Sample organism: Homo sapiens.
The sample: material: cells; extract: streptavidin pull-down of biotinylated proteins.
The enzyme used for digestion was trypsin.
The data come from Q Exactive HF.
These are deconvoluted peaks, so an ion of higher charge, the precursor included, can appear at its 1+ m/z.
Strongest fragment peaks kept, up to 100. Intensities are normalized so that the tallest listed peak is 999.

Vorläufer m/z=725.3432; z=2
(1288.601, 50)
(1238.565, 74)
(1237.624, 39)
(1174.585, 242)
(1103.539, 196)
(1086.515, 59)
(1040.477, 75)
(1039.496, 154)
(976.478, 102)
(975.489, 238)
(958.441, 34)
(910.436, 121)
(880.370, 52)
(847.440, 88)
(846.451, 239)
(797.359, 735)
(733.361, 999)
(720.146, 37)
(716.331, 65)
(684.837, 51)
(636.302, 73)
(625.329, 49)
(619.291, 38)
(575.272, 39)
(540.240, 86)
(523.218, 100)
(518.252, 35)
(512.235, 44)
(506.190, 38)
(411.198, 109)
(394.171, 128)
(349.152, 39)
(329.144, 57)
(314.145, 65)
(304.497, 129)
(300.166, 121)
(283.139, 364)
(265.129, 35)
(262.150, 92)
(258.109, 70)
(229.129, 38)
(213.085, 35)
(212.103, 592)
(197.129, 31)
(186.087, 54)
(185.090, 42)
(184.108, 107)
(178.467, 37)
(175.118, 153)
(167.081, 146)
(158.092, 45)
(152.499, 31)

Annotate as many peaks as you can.
175.118 [y1], 797.359 [y6], 910.436 [y7], 1039.496 [y8], 1238.565 [y10], 212.103 [b2], 283.139 [b3], 411.198 [b4], 540.240 [b5], 158.092 [y1-NH3], 733.361 [y6-CH4SO], 846.451 [y7-CH4SO], 975.489 [y8-CH4SO], 1103.539 [y9-CH4SO], 575.272 [y9-H2O²⁺], 1174.585 [y10-CH4SO], 265.129 [b3-H2O], 394.171 [b4-NH3], 523.218 [b5-NH3], 636.302 [b6-NH3], 184.108 [a2], 716.331 [prec-H2O²⁺], 167.081 [PS-H2O internal], 185.090 [PS internal], 186.087 [NA internal], 258.109 [QE internal], 314.145 [NAQ internal], 329.144 [AQE internal]

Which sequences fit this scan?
{"PNAQELPSM[+15.9949]YQR": "secure"}

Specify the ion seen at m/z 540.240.
The ion at m/z 540.240 is b5, corresponding to the first 5 residues (PNAQE), charge 1+.

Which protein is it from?
Prohibitin-2 (PHB2, Q99623), residues 112 to 123.